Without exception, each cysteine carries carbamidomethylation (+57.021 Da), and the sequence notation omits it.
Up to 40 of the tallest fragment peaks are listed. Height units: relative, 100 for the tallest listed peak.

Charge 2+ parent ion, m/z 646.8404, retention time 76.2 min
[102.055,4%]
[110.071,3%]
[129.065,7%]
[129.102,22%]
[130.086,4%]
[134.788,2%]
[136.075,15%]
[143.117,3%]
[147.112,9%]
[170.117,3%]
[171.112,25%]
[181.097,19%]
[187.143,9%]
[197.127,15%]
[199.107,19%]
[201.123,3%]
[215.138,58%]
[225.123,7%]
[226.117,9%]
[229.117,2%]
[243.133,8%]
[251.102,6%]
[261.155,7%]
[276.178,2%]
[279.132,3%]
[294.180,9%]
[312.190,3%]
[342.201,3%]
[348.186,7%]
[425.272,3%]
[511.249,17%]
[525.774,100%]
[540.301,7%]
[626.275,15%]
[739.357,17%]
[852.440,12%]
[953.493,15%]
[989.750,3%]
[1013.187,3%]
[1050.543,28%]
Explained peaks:
m/z 525.774: y9++
m/z 215.138: a2
m/z 1050.543: y9
m/z 171.112: internal PT-CO
m/z 129.102: y1-H2O
m/z 181.097: internal PT-H2O
m/z 199.107: internal PT
m/z 511.249: y4
m/z 739.357: y6
m/z 626.275: y5
m/z 136.075: imm Y
m/z 953.493: y8
m/z 852.440: y7
m/z 147.112: y1
m/z 243.133: b2
m/z 348.186: y3
m/z 261.155: y2
m/z 225.123: b2-H2O
m/z 540.301: internal PTLLD
m/z 251.102: internal YS
m/z 102.055: a1
m/z 130.086: y1-NH3
m/z 201.123: internal LD-CO
m/z 342.201: internal LLD
m/z 425.272: internal IPTL
m/z 312.190: a3
m/z 229.117: internal LD
Top hit: EIPTLLDYSNK
Assignment confidence: 0.99
Formula: C58H93N13O20
Calculated monoisotopic mass: 1291.6660 Da
Error: +0.2 ppm
Explained intensity: 86%
Bond coverage: 9 of 10
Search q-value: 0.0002
Protein: Thioredoxin domain-containing protein 17 (Bm9224, A0A5S6PX52)
Location: 97-107
Protein's organism: Brugia malayi
Measured neutral mass: 1291.666 Da
Order taken from the database: E1-I2

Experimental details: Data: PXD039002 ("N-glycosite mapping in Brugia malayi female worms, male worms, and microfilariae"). Species: Brugia malayi. Sample details: material: whole worms; time: adult female; treatment: PNGase F deglycosylation in 18O water; extract: total tryptic peptides (no enrichment). The proteins underwent trypsin digestion. Tandem mass spectra were obtained on Q Exactive by means of HCD fragmentation.